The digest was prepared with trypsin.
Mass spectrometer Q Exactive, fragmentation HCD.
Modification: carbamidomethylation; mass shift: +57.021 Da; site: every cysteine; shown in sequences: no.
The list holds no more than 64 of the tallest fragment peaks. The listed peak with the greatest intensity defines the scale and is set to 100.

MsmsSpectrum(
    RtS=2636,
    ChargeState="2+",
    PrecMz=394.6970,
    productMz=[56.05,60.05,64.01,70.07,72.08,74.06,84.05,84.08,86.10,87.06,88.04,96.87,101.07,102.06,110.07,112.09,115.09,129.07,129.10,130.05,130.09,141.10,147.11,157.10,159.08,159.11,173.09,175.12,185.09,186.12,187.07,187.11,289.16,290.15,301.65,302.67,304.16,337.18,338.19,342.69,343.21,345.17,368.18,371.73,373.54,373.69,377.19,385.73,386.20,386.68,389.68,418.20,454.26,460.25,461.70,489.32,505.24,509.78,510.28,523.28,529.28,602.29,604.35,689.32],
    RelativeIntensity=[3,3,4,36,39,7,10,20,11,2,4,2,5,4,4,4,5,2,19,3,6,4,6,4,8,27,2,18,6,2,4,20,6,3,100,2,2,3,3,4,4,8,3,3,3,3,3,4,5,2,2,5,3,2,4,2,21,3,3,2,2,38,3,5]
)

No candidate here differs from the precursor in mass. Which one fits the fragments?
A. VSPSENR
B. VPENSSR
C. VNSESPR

A, which is VSPSENR. Ion matches (b and y): 9 for A, 3 for B and 3 for C.

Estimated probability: 90%
Peaks accounted for:
301.65  y5^2
72.08  imm(V)
602.29  y5
70.07  imm(P)
159.11  a2
505.24  y4
187.11  b2
175.12  y1
84.05  imm(E-H2O)
345.17  y6^2
289.16  y2
185.09  internal SP
689.32  y6
418.20  y3
157.10  internal SP-CO
102.06  imm(E)
112.09  imm(R-NH3)
60.05  imm(S)
87.06  imm(N)